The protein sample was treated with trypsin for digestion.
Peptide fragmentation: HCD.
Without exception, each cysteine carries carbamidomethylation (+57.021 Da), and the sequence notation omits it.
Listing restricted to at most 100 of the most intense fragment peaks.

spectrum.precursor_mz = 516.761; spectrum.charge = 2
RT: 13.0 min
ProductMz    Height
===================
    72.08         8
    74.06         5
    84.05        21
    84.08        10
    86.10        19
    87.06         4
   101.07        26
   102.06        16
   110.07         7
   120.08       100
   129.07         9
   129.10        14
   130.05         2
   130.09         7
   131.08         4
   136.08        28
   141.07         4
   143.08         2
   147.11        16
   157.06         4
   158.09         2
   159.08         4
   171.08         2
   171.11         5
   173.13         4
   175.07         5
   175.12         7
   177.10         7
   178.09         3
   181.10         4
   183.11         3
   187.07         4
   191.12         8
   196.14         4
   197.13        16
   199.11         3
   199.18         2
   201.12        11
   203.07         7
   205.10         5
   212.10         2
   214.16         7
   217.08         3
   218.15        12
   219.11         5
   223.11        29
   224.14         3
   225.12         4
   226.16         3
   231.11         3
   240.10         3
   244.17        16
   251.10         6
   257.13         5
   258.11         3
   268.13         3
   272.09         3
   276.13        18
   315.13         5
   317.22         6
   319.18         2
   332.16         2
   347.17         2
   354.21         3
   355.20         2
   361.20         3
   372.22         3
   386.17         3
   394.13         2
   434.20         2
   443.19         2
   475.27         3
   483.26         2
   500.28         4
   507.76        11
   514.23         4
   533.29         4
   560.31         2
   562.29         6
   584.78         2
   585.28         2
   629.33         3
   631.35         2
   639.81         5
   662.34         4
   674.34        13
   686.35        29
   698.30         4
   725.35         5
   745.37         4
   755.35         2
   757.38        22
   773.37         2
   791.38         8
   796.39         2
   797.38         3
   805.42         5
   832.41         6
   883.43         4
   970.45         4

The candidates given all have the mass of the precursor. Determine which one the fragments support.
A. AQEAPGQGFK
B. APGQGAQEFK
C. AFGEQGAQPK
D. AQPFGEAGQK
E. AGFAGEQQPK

Option E: AGFAGEQQPK. b and y ions matched to peaks: 1 for A, 1 for B, 7 for C, 1 for D and 10 for E.

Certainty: 0.99
Fragment assignments:
| m/z | ion |
|---|---|
| 120.08 | imm. F |
| 686.35 | y6 |
| 101.07 | a2 |
| 757.38 | y7 |
| 84.05 | imm. E-H2O |
| 276.13 | b3 |
| 147.11 | y1 |
| 244.17 | y2 |
| 102.06 | imm. E |
| 129.10 | y1-H2O |
| 84.08 | imm. K-NH3 |
| 129.07 | b2 |
| 130.09 | y1-NH3 |
| 315.13 | internal GEQ |
| 500.28 | y4 |
| 258.11 | internal AGE |
| 240.10 | internal AGE-H2O |
| 629.33 | y5 |
| 386.17 | internal EQQ |
| 354.21 | y3-H2O |
| 372.22 | y3 |
| 226.16 | y2-H2O |
| 483.26 | y4-NH3 |
| 355.20 | y3-NH3 |
| 319.18 | a4 |
| 347.17 | b4 |
| 443.19 | internal GEQQ |